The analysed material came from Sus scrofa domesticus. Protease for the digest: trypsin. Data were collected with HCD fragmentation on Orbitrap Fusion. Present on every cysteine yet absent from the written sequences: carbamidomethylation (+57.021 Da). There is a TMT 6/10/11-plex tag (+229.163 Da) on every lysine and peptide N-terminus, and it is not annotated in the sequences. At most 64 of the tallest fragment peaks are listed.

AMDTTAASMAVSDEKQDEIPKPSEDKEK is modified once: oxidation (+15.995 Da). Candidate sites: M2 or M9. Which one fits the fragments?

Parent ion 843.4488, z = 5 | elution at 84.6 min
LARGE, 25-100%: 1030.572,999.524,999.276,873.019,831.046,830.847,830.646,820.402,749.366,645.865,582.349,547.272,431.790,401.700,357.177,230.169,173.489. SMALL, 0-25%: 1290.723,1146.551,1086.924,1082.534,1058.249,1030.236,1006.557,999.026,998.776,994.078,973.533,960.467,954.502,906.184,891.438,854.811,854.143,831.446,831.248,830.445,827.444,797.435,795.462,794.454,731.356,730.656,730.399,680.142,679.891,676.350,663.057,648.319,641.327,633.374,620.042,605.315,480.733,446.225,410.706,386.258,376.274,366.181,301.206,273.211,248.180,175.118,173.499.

The position is M9, as in AMDTTAASM(+15.99)AVSDEKQDEIPKPSEDKEK. The ion evidence from b3 at 547.272, b5 at 749.366 and b6 at 820.402 matches a modified M9 and not a modification on M2.

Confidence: 0.99
Identified fragments: cleaved tag = 230.17 | a1 = 273.21 | b1 = 301.21 | y1 = 376.27 | y3 2+ = 431.79 | b3 = 547.27 | y9 3+ = 582.35 | y10 3+ = 620.04 | y7 2+ = 645.87 | b4 = 648.32 | y11 3+ = 663.06 | b5-H2O = 731.36 | b5 = 749.37 | b6 = 820.40 | precursor-CH4SO 5+ = 830.65 | precursor-CH4SO 5+ M+1 = 830.85 | precursor-CH4SO 5+ M+2 = 831.05 | precursor-CH4SO 5+ M+3 = 831.25 | y9 2+ = 873.02 | b7 = 891.44 | y15 3+ = 906.18 | b8-H2O = 960.47 | y17 3+ = 973.53 | y11 2+ = 994.08 | y18 3+ = 1006.56 | y19 3+ = 1030.24 | y19 3+ M+1 = 1030.57 | y7 = 1290.72